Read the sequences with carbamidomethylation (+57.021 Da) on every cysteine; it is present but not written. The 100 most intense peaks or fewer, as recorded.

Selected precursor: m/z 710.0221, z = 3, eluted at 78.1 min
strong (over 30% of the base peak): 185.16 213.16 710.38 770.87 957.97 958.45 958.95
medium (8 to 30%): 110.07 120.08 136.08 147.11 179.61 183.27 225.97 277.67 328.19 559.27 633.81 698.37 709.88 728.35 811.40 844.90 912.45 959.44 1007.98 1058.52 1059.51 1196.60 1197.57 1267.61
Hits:
#1 LVDLFSWAHFTN(deam)SYITGR, probability 75%
Annotation:
ion	m/z
a(2)	185.16
y(16)++	958.45
y(16)++ isotope	958.95
b(2)	213.16
y(13)++	770.87
y(16)++ 2nd isotope	959.44
b(3)	328.19
y(11)	1267.61
Imm-H	110.07
y(8)	912.45
Imm-F	120.08
y(17)++	1007.98
y(7)	811.40
Imm-Y	136.08

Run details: The sample was taken from Scophthalmus maximus. Conditions of this sample: material: liver lipid droplets; time: 48 hours post-injection; treatment: PBS injection (control). Protein cleavage by trypsin. How were the spectra acquired? On Q Exactive HF, using HCD.